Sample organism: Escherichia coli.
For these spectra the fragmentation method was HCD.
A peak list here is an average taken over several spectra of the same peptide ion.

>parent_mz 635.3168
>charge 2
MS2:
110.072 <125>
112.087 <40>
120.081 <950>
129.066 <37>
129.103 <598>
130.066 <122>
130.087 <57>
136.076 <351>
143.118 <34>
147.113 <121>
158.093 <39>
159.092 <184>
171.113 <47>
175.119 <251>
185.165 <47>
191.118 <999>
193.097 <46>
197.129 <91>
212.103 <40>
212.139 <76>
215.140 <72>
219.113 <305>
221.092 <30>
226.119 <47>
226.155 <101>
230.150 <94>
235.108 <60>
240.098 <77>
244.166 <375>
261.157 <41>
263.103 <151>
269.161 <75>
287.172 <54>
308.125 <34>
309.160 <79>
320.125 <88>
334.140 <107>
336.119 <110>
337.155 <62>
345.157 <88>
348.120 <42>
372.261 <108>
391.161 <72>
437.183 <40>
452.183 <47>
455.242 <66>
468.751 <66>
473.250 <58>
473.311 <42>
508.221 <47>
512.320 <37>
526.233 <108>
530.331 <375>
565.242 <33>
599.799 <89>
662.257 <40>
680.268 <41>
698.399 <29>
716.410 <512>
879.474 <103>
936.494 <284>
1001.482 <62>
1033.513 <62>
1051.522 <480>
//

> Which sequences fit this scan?
1. AFDGYWGTKPK, almost certain

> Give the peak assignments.
imm F: 120.081
y1-H2O: 129.103
y1-NH3: 130.087
imm Y: 136.076
y1: 147.113
imm W: 159.092
a2: 191.118
int GY-CO: 193.097
int TK-H2O: 212.139
b2: 219.113
int GY: 221.092
y2-H2O: 226.155
int TK: 230.150
int FD-CO: 235.108
y2: 244.166
int FD: 263.103
int GTK-H2O: 269.161
int GTK: 287.172
int FDG: 320.125
b3: 334.140
int DGY: 336.119
int WGT: 345.157
y3: 372.261
b4: 391.161
y8^2: 468.751
int WGTK: 473.250
y4: 473.311
int YWGT: 508.221
y5-H2O: 512.320
y5: 530.331
y10^2: 599.799
y6-H2O: 698.399
y6: 716.410
y7: 879.474
y8: 936.494
y9-H2O: 1033.513
y9: 1051.522

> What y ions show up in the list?
y1, y2, y3, y4, y5, y6, y7, y8, y9 and y10.

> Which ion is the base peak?
The identity of the m/z 191.118 peak is a2: the first 2 residues (AF), charge 1+, minus CO.

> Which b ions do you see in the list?
b2, b3 and b4.

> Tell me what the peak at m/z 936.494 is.
m/z 936.494 is identified as y8, representing the last 8 residues (GYWGTKPK), charge 1+.